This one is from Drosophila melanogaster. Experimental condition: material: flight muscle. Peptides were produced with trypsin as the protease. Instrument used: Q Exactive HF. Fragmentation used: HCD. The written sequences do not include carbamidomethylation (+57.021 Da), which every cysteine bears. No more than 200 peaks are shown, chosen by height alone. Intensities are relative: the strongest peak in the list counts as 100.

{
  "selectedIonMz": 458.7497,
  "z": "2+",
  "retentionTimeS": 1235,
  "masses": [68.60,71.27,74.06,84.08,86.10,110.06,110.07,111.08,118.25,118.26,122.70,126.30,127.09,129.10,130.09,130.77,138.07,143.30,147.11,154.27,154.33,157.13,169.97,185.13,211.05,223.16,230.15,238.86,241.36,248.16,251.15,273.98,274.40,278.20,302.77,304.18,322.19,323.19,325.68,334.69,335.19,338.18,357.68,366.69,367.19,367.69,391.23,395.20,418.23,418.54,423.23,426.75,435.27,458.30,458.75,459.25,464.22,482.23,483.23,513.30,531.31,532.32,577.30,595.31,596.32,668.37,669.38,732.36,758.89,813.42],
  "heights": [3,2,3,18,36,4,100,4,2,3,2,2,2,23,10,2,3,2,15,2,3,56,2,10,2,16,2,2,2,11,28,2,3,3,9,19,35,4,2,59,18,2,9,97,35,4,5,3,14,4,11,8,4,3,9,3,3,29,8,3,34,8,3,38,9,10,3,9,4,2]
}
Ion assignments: imm H (110.07); y6++ (366.69); y6-CH4SO++ (334.69); a2 (157.13); y5 (595.31); imm L/I (86.10); y6++ iso1 (367.19); b3 (322.19); y5-CH4SO (531.31); y4 (482.23); internal LH (251.15); y1-H2O (129.10); b3-H2O (304.18); imm K-NH3 (84.08); y6-CH4SO++ iso1 (335.19); internal LH-CO (223.16); y1 (147.11); y4-CH4SO (418.23); y7++ (423.23); y2 (248.16); y6-CH4SO (668.37); y1-NH3 (130.09); b2 (185.13); y6 (732.36); y6-H2O++ (357.68); y5 iso1 (596.32); p++ (458.75); p-CH4SO++ (426.75); y4 iso1 (483.23); y5-CH4SO iso1 (532.32); y7-CH4SO++ (391.23); y6++ iso2 (367.69); b4 (435.27); b3 iso1 (323.19); imm H iso1 (111.08); p++ iso1 (459.25); y4-H2O (464.22); y3 (395.20); y6-CH4SO iso1 (669.38); imm T (74.06); y5-H2O (577.30); y2-H2O (230.15)
Call: ALHLSM[Oxidation]TK
How sure: 99%
Not ruled out: nothing close
Chemical formula: C39H69N11O12S; Bonds covered: 7 of 7; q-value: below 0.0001; Observed mass: 915.485 Da